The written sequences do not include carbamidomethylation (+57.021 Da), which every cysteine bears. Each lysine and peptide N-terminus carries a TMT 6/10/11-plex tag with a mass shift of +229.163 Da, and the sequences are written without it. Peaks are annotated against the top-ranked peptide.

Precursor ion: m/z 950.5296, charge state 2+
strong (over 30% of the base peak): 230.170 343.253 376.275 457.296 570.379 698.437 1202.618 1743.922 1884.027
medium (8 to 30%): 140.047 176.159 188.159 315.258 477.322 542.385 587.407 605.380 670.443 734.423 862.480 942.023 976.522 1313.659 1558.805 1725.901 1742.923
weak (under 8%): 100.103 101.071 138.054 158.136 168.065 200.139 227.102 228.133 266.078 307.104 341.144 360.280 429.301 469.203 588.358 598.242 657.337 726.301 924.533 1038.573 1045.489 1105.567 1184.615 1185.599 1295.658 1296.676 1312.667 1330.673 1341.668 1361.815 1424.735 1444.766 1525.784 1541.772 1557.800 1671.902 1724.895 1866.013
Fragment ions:
376.275 y1 +K
477.322 y2 +T
605.380 y3 +Q
734.423 y4 +E
862.480 y5 +Q
976.522 y6 +N
1105.567 y7 +E
1202.618 y8 +P
1330.673 y9 +Q
1557.800 y11 +NI
343.253 b1 +L
457.296 b2 +N
570.379 b3 +I
698.437 b4 +Q
924.533 b6 +PE
1038.573 b7 +N
588.358 y3-NH3
1184.615 y8-H2O
1185.599 y8-NH3
1312.667 y9-H2O
1313.659 y9-NH3
315.258 a1
429.301 a2
542.385 a3
670.443 a4
200.139 int NI-CO
227.102 int PE
228.133 int NI
341.144 int PEN
469.203 int QPEN
598.242 int PENQE
726.301 int PENQEQ
101.071 immonium Q
230.170 tag ion
Top hit: LNIQPENQEQTK
Match probability: 99%
Not ruled out: n/a
Modifications: only the fixed ones
Theoretical neutral mass: 1899.0467 Da
Matched intensity: 70%
Bond coverage: 11 of 11
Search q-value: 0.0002
Source protein: Zinc finger ZPR1-type domain-containing protein (NEMVEDRAFT_v1g186301, A7S6J5)
Measured neutral mass: 1899.045 Da

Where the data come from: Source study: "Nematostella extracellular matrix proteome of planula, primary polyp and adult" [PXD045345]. The biological source of the sample is Nematostella vectensis. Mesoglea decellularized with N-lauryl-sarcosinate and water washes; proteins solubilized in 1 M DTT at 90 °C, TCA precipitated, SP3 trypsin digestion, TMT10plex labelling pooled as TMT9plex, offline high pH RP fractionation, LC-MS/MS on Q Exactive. Experimental condition: material: decellularized mesoglea (extracellular matrix). The sample was digested using trypsin. Recorded on Q Exactive.